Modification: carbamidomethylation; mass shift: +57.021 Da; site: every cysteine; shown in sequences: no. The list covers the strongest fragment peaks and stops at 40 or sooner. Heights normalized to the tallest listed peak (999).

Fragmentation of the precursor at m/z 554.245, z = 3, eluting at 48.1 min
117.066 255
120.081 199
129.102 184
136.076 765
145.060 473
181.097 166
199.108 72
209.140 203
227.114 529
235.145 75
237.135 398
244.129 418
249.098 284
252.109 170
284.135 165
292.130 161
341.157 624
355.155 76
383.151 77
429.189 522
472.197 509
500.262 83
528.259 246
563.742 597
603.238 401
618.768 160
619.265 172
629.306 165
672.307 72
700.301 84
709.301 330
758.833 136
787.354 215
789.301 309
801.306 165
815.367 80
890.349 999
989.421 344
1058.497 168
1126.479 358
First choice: SGVYQHVTGEMMGGHA [99%]
Modifications: none
Formula: C69H105N21O23S2
Share of listed intensity explained: 86%
Protein: Cathepsin B (CTSB, P07858)
Protein positions: 264-279
Protein's organism: Homo sapiens
Order not fixed by the main ion series: Y4-Q5, G9-E10, H15-A16
Matched peaks: y2 at 227.114, y3 at 284.135, y4 at 341.157, y5 at 472.197, y6 at 603.238, y8 at 789.301, y9 at 890.349, y10 at 989.421, y11 at 1126.479, y11^2 at 563.742, y13^2 at 709.301, y14^2 at 758.833, y15^2 at 787.354, b2 at 145.060, b3 at 244.129, b6 at 672.307, b10 at 1058.497, y12-18^2 at 618.768, y13-18^2 at 700.301, a2 at 117.066, internal HV-28 at 209.140, internal HV at 237.135, internal GGH at 252.109, internal YQ at 292.130, internal MGGH at 383.151, internal YQH at 429.189, internal VYQH at 528.259, Y immonium at 136.076, y12-18^2 isotope at 619.265

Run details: The analysed material came from Homo sapiens. Conditions of this sample: strain: HCA2-hTert; material: primary fibroblasts; genotype: ATG7 knockout; treatment: heavy SILAC labeling (13C6 Arg, 13C6 Lys); time: 6 days of labeling; medium: SILAC MEM with 15% dialyzed FBS; setting: confluent quiescent culture. Fragmentation type: HCD.